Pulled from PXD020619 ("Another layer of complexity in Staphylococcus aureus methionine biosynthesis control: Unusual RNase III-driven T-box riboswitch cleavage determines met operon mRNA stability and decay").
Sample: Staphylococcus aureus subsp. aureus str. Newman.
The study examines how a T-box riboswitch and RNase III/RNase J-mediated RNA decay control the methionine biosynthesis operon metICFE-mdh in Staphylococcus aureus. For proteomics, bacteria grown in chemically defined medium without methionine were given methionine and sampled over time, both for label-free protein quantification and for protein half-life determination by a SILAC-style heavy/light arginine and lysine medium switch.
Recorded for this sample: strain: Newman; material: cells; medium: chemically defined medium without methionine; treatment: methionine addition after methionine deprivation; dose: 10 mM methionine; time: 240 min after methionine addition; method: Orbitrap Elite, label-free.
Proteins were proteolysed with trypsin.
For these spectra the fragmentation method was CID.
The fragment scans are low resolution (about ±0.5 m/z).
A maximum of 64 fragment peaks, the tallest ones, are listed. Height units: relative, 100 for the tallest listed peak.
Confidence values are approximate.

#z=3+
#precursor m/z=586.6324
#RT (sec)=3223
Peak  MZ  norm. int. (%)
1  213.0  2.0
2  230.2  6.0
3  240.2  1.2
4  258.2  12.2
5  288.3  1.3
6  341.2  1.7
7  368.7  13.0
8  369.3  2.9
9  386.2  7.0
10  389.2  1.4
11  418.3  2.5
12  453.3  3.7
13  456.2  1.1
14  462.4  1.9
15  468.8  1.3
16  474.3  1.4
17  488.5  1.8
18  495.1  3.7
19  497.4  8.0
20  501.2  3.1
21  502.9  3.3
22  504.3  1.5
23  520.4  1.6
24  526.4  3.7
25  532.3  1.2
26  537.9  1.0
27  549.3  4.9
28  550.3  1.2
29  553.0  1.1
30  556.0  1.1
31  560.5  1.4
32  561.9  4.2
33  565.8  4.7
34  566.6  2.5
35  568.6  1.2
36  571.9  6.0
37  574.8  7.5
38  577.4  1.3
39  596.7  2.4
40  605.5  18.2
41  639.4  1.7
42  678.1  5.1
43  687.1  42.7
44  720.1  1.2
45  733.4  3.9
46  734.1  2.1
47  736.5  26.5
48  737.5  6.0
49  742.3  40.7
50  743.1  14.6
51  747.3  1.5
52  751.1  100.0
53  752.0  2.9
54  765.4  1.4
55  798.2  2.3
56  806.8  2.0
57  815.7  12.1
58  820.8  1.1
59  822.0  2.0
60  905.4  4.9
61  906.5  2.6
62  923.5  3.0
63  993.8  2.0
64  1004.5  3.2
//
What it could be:
- (cam)-AEQYSEGTVPLHTLR, fair
- AE(cam)QYSEGTVPLHTLR, speculative
Localization is not certain.
Peak annotations for the leading candidate: y13++ = 751.1, y12++ = 687.1, y6 = 736.5, y11++ = 605.5, y6++ = 368.7, b2 = 258.2, y14++ = 815.7, y9++ = 497.4, b3 = 386.2, y6 iso1 = 737.5, a2 = 230.2, b4 = 549.3, y10++ = 561.9, y4 = 526.4, b8-H2O++ = 453.3, b9-H2O++ = 502.9, b9-H2O = 1004.5, b8 = 923.5, y7++ = 418.3, b4 iso1 = 550.3